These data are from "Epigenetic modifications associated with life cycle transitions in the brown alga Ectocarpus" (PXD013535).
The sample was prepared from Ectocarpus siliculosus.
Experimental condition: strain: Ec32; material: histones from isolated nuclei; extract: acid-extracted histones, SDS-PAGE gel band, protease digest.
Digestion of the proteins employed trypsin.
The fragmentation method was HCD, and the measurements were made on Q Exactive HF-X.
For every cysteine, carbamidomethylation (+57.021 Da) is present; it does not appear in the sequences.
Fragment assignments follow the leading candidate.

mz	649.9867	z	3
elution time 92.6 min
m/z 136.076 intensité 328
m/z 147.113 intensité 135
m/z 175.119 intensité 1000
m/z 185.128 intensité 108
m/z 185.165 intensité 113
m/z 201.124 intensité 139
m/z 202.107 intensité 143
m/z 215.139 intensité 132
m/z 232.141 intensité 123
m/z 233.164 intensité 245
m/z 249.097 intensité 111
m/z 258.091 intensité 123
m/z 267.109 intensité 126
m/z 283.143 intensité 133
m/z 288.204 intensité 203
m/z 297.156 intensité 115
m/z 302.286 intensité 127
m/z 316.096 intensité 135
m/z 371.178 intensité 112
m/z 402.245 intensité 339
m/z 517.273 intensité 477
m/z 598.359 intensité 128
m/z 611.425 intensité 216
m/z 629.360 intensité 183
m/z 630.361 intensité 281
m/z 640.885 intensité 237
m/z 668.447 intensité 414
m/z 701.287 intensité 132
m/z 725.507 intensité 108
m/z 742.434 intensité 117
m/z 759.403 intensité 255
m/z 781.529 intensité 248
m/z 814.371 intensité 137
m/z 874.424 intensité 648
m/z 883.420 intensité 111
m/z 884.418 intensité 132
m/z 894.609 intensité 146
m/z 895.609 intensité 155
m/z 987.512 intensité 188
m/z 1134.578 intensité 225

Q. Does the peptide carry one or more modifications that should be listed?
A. Modifications to report: none.

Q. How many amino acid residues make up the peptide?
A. 17 residues.

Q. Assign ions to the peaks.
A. 175.12 -> y1, 232.14 -> y2, 402.25 -> y4, 517.27 -> y5, 630.36 -> y6, 759.40 -> y7, 874.42 -> y8, 987.51 -> y9, 1134.58 -> y10, 701.29 -> b6, 814.37 -> b7, 258.09 -> PC internal, 371.18 -> PCI internal

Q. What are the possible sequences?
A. ENSPCIIFIDEIDAVGR, 0.99